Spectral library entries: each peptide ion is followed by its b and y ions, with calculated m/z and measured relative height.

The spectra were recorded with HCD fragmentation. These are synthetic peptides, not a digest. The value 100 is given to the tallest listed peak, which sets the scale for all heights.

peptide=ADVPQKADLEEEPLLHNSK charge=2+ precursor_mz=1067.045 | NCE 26
286.140|1 b3
348.188|2 y3
383.193|1 b4
485.247|4 y4
511.251|1 b5
598.331|1 y5
639.346|1 b6
710.383|2 b7
808.468|4 y7
811.923|1 y14^2
825.410|2 b8
893.455|1 b16^2
924.479|16 y16^2
937.510|1 y8
938.494|1 b9
950.476|2 b17^2
974.013|17 y17^2
993.992|2 b18^2
1066.553|2 y9
1067.537|100 b10
1195.595|2 y10
1196.579|1 b11
1308.679|2 y11
1325.622|3 b12
1423.706|3 y12
1494.743|3 y13
1535.759|1 b14
1622.838|1 y14
1648.843|1 b15
1785.902|1 b16
1847.950|1 y16

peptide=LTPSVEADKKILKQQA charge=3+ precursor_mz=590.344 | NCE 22
215.139|23 b2
218.114|1 y2
294.179|1 y5^2
346.172|1 y3
414.769|1 y7^2
474.267|1 y4
478.816|6 y8^2
535.298|1 b10^2
571.848|1 y10^2
587.351|1 y5
636.370|1 y11^2
685.904|2 y12^2
700.435|1 y6
729.420|3 y13^2
777.946|100 y14^2
828.470|3 y15^2

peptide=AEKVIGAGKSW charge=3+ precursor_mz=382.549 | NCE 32
201.087|25 b2
205.097|24 y1
274.645|8 y5^2
292.129|50 y2
303.156|1 y6^2
329.182|20 b3
420.224|19 y3
428.250|100 b4
473.279|5 y9^2
477.246|76 y4
541.334|5 b5
548.283|19 y5
598.356|9 b6
605.304|57 y6
718.388|20 y7
817.457|8 y8

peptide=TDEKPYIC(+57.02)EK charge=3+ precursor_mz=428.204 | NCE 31
147.113|16 y1
217.082|17 b2
276.155|6 y2
405.197|19 y6^2
436.186|34 y3
469.244|19 y7^2
533.766|9 y8^2
549.270|23 y4
571.272|2 b5
591.279|35 y9^2
712.333|12 y5
734.336|3 b6
809.386|100 y6
937.481|5 y7

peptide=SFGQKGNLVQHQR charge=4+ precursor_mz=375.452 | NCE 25
175.119|59 y1
220.622|20 y3^2
235.108|22 b2
303.178|27 y2
334.185|12 y5^2
360.540|7 y9^3
390.727|8 y6^2
422.234|100 y11^3
440.236|59 y3
471.257|21 y12^3
476.260|30 y8^2
540.307|75 y9^2
568.295|85 y4
667.363|16 y5